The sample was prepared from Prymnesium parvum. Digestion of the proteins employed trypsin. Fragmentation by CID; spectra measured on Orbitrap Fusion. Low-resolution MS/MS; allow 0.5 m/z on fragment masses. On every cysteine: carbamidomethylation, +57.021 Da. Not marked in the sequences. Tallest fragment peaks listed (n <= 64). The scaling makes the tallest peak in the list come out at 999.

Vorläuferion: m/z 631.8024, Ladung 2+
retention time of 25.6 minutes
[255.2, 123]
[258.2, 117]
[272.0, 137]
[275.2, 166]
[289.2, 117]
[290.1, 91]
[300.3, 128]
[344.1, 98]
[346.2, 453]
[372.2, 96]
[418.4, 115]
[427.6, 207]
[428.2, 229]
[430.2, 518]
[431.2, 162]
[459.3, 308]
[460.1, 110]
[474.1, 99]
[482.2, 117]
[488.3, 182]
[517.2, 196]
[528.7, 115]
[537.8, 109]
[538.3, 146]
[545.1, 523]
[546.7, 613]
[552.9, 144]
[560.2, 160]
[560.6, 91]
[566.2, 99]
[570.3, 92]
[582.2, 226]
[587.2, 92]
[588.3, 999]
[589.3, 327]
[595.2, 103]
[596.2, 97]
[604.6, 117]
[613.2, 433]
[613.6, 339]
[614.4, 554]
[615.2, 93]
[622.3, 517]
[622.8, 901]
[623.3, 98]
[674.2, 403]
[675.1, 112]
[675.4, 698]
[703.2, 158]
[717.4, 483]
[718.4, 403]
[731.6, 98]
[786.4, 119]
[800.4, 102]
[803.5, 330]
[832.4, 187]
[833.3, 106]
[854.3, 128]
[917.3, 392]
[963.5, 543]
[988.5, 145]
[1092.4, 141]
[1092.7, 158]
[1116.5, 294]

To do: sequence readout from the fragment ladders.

Taking the precursor at m/z 631.8024 with its charge of 2+, we get a neutral mass of 1261.590 Da.

Series: y; read from: C-terminus; start: water plus a proton (19.018):
y2 275.2: +256.2 = perhaps K/Q + K/Q
y3 346.2: +71.0 = A
y4 459.3: +113.1 = L/I
y6 675.4: +216.1 = possibly D + T, or E + S
y7 803.5: +128.1 = K/Q
y8 963.5: +160.0 = C(+57.02)
Beyond the last y ion, up to the whole peptide (MH+): 299.1 = possibly L/I + W

b ladder (N-terminus first), start = proton (1.007):
b? 300.3: +299.3 = possibly L/I + W
b? 588.3: +288.0 = possibly C(+57.02) + K/Q
b? 703.2: +114.9 = D
b? 917.3: +214.1 = possibly D + V, or L/I + T
b? 988.5: +71.2 = A
b? 1116.5: +128.0 = K/Q
Subtract the last b ion from the whole peptide (MH+, less water): 128.1 = K/Q

The complement of y 459.3 lies 101.1 from b 703.2: T

Reading, N- to C-terminus: <gap 299.3>C(K/Q)DTLA(K/Q)(K/Q) (unresolved stretches are given as masses). Any L could be I.

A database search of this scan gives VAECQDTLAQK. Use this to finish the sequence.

299.3 = VAE (calculated 299.148)
The peptide's calculated mass is 1261.597 Da.

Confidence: very high, 99%
Labelled peaks:
y(2)-NH3 258.2
y(2) 275.2
b(3) 300.3
y(3) 346.2
y(4) 459.3
y(9)++ 546.7
y(5) or a(5) 560.2
b(5)-H2O 570.3
b(5) 588.3
b(5) 13C 589.3
prec-H2O++ 622.8
y(6) 675.4
b(6) 703.2
y(7)-NH3 or b(7)-H2O 786.4
y(7) 803.5
b(8) 917.3
y(8) 963.5
b(9) 988.5
b(10) 1116.5